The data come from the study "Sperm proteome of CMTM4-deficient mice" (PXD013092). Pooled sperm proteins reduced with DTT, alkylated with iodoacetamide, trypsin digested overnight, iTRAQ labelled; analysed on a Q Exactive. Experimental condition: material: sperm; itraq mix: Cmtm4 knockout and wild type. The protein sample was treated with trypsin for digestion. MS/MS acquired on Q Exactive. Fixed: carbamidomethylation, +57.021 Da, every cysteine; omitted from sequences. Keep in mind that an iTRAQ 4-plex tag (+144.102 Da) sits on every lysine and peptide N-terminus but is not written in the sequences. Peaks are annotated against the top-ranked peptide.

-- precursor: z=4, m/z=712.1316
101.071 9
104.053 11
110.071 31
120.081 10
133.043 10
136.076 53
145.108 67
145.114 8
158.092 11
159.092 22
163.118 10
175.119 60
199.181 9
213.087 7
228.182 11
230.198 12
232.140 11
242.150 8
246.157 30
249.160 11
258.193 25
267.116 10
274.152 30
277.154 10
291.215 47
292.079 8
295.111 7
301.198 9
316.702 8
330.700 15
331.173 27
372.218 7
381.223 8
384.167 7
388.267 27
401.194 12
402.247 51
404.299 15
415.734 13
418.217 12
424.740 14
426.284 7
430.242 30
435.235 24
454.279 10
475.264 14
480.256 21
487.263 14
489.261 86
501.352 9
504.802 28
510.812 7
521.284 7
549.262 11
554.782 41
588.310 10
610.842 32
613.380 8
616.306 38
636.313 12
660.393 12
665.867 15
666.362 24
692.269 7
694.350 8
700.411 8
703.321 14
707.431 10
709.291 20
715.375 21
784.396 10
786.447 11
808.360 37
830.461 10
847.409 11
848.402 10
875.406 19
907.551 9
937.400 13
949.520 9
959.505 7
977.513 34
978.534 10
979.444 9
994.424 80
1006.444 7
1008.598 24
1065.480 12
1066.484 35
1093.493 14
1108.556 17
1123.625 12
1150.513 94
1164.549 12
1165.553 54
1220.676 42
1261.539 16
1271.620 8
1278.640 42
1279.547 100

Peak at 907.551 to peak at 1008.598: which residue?
The two peaks differ by 101.047; this matches threonine (T), residue mass 101.048.

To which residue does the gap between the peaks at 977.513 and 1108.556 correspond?
Observed 131.043, residue mass 131.040, matched to methionine (M).

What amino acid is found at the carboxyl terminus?
R = arginine.

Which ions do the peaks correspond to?
b7^2	489.261
cleaved tag	145.108
y1	175.119
imm. Y	136.076
y5-17^2	402.247
y9	1220.676
b8^2	554.782
b7	977.513
y9^2	610.842
y7^2	504.802
y7	1008.598
y3	435.235
y10-17^2	666.362
b7-18^2	480.256
b8	1108.556
y10-18^2	665.867
b4^2	330.700
b6^2	424.740
b6-18^2	415.734
b9^2	636.313
b4	660.393
y8	1123.625
y1-17	158.092
int(PDTSIK)	786.447
imm. M	104.053
y6^2	454.279
y4	707.431
b6-18	830.461
imm. Q	101.071
y6	907.551
a7	949.520
b5^2	381.223
b9	1271.620
b7-18	959.505
b5-18^2	372.218

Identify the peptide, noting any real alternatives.
1. KGGETSEMYLIQPDTSIKPYR	99%